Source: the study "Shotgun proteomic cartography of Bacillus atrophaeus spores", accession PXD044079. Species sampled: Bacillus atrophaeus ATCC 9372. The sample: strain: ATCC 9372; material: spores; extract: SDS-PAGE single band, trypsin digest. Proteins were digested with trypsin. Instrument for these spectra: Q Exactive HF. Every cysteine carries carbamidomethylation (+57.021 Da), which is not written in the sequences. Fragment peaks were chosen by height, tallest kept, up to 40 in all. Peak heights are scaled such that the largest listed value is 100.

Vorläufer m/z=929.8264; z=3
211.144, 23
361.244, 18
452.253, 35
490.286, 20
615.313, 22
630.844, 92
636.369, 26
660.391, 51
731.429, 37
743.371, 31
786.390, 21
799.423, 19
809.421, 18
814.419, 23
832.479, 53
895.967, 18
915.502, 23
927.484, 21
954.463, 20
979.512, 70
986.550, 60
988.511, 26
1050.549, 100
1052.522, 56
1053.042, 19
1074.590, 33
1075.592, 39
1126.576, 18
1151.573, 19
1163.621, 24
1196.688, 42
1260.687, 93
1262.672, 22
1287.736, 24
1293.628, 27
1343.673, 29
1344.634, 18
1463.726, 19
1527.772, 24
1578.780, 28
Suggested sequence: IAPSGPIYQAGTLSGNPLAM[Oxidation]TAGLETLK, probability 90%
Chemical formula: C123H203N31O40S | Theoretical neutral mass: 2786.4524 Da | Bond coverage: 12 of 27 | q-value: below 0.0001 | Taxon: Bacillus atrophaeus | Order not shown by the fragments: I1-I7, A10-N16, G23-L24, T26-K28
Interpreted peaks: internal-PI 211.144 | y3 361.244 | internal-PSGPI 452.253 | y4 490.286 | internal-PSGPIY 615.313 | y12^2 630.844 | b7 636.369 | y6 660.391 | y7 731.429 | b8 799.423 | y8 832.479 | b9 927.484 | y9 979.512 | y10-CH4SO 986.550 | y10 1050.549 | y11 1163.621 | y12-CH4SO 1196.688 | y12 1260.687 | b16 1527.772